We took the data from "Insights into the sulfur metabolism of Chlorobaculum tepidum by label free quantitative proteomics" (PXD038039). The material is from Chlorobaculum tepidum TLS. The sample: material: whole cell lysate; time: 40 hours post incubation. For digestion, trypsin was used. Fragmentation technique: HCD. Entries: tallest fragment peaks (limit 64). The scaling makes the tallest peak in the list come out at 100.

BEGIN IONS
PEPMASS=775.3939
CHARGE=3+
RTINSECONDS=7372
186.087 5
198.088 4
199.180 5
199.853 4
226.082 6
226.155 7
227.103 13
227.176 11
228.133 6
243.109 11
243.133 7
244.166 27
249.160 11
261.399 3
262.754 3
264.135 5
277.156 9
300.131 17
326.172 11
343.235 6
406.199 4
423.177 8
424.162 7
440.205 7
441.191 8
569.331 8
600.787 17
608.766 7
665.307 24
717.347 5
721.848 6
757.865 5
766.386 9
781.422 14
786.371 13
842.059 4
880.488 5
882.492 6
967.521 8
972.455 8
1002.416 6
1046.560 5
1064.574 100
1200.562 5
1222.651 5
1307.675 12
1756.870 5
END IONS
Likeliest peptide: LYEGTRDHLDEIELAPEVPK (prob. 0.99)
PTMs: none | Molecular formula: C103H162N26O35 | Calculated mass: 2323.1696 Da | Precursor mass error: -4.2 ppm | Share of listed intensity explained: 34% | Protein: Uncharacterized protein (CT2147, Q8KAK9) | Position in protein: 140-159 | Species: Chlorobaculum tepidum | Observed mass: 2323.160 Da | Order not fixed by the main ion series: L1-Y2, G4-H8, L9-D10, L14-A15, P16-E17, P19-K20
Fragment matches: 244.166 = y2 +PK, 343.235 = y3 +V, 569.331 = y5 +PE, 882.492 = y8 +ELA, 277.156 = b2 +LY, 406.199 = b3 +E, 972.455 = b8, 1200.562 = b10 +LD, 600.787 = b10++, 665.307 = b11++ +E, 721.848 = b12++ +I, 786.371 = b13++ +E, 226.155 = y2-H2O, 249.160 = a2, 326.172 = int(PEV)
Looks chimeric with: QNGWPSVGTTFTVR, 2+, precursor 775.39. Ions: 243.109 = b2, 300.131 = b3, 781.422 = y7, 880.488 = y8, 967.521 = y9, 1064.574 = y10, 1307.675 = y12